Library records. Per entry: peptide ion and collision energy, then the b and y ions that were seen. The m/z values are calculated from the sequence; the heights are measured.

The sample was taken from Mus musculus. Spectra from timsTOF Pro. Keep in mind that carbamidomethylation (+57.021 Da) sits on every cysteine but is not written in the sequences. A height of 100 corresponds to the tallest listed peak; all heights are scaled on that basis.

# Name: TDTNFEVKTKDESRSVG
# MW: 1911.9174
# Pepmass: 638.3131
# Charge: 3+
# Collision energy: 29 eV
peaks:
1) 798.405 : 100 [y14²⁺]
2) 318.130 : 68 [b3]
3) 978.485 : 60 [y9]
4) 741.383 : 55 [y13²⁺]
5) 708.284 : 53 [b6]
6) 489.746 : 50 [y9²⁺]
7) 704.833 : 45 [b12²⁺]
8) 877.437 : 44 [y8]
9) 848.929 : 43 [y15²⁺]
10) 906.442 : 43 [y16²⁺]
11) 603.328 : 42 [y11²⁺]
12) 634.315 : 36 [y6]
13) 749.342 : 17 [y7]
14) 667.849 : 8 [y12²⁺]
//

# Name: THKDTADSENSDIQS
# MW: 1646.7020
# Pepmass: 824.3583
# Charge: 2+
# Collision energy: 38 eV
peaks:
1) 482.236 : 100 [b4]
2) 347.193 : 73 [y3]
3) 1065.433 : 66 [y10]
4) 462.219 : 64 [y4]
5) 856.380 : 38 [b8]
6) 549.251 : 36 [y5]
7) 769.348 : 30 [b7]
8) 663.294 : 14 [y6]
9) 994.396 : 14 [y9]
//

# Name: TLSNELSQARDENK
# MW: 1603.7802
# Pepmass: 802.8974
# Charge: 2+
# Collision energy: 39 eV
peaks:
1) 505.225 : 100 [y4]
2) 661.326 : 97 [y5]
3) 947.454 : 75 [y8]
4) 873.431 : 71 [b8]
5) 545.257 : 69 [b5]
6) 658.341 : 61 [b6]
7) 1060.538 : 58 [y9]
8) 732.363 : 50 [y6]
9) 302.171 : 45 [b3]
10) 860.422 : 43 [y7]
11) 416.214 : 40 [b4]
12) 1100.569 : 18 [b10]
//

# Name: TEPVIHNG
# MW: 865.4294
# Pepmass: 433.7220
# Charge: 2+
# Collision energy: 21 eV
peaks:
1) 636.346 : 100 [y6]
2) 440.225 : 44 [y4]
3) 539.294 : 43 [y5]
4) 765.389 : 40 [y7]
5) 677.362 : 30 [b6]
6) 327.141 : 24 [y3]
//